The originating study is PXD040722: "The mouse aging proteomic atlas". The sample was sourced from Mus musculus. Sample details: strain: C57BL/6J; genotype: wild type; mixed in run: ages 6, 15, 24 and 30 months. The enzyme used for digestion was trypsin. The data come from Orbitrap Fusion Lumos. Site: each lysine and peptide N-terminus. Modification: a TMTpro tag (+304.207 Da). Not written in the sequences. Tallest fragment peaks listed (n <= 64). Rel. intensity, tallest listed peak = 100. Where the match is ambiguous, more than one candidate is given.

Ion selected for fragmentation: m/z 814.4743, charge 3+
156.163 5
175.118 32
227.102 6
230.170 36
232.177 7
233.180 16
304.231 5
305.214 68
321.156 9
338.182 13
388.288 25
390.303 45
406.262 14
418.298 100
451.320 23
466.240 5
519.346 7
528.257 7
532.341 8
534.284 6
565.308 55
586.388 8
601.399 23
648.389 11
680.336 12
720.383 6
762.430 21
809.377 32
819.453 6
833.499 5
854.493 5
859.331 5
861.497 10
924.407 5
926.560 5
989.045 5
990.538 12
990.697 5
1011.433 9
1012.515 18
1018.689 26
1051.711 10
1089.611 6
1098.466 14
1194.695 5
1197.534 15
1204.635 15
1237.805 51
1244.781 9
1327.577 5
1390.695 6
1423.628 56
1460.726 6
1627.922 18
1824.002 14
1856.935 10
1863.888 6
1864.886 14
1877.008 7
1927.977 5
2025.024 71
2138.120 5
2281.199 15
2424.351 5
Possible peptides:
  TLENVEVN(deam)GEKPAK (prob. 0.90)
Mods: deamidation on N8
Elemental formula: C89[13C]21H184N20[15N]6O34
Precursor error: +0.6 ppm
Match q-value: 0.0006
Labelled peaks: 451.320: y1, 1051.711: y4, 406.262: b1, 519.346: b2, 648.389: b3, 762.430: b4, 861.497: b5, 990.538: b6, 1089.611: b7, 1204.635: b8, 1390.695: b10, 601.399: y3-H2O, 833.499: a5, 305.214: tag ion